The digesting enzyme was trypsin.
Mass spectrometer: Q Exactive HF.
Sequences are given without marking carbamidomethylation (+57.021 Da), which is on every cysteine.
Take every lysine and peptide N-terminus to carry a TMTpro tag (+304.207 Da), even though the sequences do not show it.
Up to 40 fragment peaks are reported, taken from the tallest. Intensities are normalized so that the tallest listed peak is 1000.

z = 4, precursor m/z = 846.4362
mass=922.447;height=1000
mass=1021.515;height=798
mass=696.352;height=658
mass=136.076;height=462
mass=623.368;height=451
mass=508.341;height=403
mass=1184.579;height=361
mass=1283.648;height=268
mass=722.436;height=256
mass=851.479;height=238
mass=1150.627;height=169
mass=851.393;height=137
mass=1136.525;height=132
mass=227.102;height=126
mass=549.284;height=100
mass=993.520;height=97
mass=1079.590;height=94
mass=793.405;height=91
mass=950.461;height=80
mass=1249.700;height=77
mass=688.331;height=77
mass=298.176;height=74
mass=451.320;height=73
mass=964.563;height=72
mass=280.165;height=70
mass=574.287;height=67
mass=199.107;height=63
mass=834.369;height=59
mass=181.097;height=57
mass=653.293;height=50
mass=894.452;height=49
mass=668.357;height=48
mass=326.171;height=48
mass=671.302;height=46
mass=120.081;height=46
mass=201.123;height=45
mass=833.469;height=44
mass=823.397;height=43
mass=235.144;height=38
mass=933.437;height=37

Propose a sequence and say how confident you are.
DEFPEVYVPTVFENYVADIEVDGK
Probability correct: 99%

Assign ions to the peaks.
451.320 (y1); 508.341 (y2); 623.368 (y3); 722.436 (y4); 851.479 (y5); 964.563 (y6); 1079.590 (y7); 1150.627 (y8); 1249.700 (y9); 549.284 (b2); 696.352 (b3); 793.405 (b4); 922.447 (b5); 1021.515 (b6); 1184.579 (b7); 1283.648 (b8); 833.469 (y5-H2O); 668.357 (a3); 894.452 (a5); 993.520 (a6); 181.097 (PT-H2O internal); 199.107 (PT internal); 201.123 (TV internal); 227.102 (PE internal); 280.165 (VPT-H2O internal); 298.176 (VPT internal); 326.171 (PEV internal); 574.287 (PTVFE internal); 688.331 (PTVFEN internal); 120.081 (Imm-F); 136.076 (Imm-Y)

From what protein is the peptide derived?
Rho-related GTP-binding protein RhoB (Rhob, P62747), residues 28 to 51.

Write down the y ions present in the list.
y1, y2, y3, y4, y5, y6, y7, y8 and y9.